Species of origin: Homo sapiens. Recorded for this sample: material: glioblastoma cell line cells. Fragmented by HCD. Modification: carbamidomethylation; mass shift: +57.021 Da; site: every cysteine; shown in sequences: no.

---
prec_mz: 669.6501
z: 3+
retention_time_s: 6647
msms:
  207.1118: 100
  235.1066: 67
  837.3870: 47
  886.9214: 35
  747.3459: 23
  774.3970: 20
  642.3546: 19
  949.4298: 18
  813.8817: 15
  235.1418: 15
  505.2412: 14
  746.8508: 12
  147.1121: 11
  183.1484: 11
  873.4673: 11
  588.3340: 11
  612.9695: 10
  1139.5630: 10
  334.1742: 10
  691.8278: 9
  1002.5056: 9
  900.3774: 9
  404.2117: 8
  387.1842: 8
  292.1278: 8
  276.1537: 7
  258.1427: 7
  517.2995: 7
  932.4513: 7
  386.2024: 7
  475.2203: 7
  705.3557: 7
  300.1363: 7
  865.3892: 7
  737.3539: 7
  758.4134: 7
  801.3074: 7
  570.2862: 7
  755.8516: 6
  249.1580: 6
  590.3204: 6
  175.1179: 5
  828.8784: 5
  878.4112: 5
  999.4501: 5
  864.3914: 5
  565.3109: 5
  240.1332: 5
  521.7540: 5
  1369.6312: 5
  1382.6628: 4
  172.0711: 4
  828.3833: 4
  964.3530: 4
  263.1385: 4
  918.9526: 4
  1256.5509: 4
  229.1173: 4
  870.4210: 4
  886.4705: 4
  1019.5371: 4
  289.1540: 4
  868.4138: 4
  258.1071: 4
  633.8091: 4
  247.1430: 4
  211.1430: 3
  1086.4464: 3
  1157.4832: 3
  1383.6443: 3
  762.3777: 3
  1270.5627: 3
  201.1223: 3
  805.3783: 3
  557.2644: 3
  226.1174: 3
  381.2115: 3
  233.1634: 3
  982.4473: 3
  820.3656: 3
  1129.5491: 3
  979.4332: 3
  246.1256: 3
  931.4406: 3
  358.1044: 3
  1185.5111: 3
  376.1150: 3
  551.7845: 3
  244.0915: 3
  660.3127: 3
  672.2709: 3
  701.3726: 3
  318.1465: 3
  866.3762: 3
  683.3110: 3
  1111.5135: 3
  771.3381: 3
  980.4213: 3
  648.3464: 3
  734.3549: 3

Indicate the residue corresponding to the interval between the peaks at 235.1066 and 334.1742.
That is a gap of 99.0676, so it matches valine (V) (residue mass 99.0684).

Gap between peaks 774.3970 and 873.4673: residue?
gap=99.0703; residue=valine (V); residue mass=99.0684

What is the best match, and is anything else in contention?
AYVYQNEHEVGEAIQEK
Conf.: almost certain
Runners-up: nothing close

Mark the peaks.
147.1121 → y1
276.1537 → y2
404.2117 → y3
517.2995 → y4
588.3340 → y5
774.3970 → y7
873.4673 → y8
1002.5056 → y9
1139.5630 → y10
570.2862 → y10^2+
691.8278 → y12^2+
755.8516 → y13^2+
837.3870 → y14^2+
886.9214 → y15^2+
235.1066 → b2
334.1742 → b3
258.1427 → y2-H2O
386.2024 → y3-H2O
387.1842 → y3-NH3
683.3110 → y12-NH3^2+
746.8508 → y13-H2O^2+
747.3459 → y13-NH3^2+
828.3833 → y14-H2O^2+
828.8784 → y14-NH3^2+
878.4112 → y15-NH3^2+
207.1118 → a2
201.1223 → EV-CO internal
229.1173 → EV internal
235.1418 → YV-CO internal
244.0915 → NE internal
258.1071 → QE internal
263.1385 → YV internal
292.1278 → YQ internal
505.2412 → VYQN internal

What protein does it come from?
Aldo-keto reductase family 1 member B10 (AKR1B10, O60218), residues 46 to 62.

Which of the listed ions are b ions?
b2 and b3.

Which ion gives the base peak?
What appears at m/z 207.1118 is a2, namely the first 2 residues (AY), charge 1+, minus CO.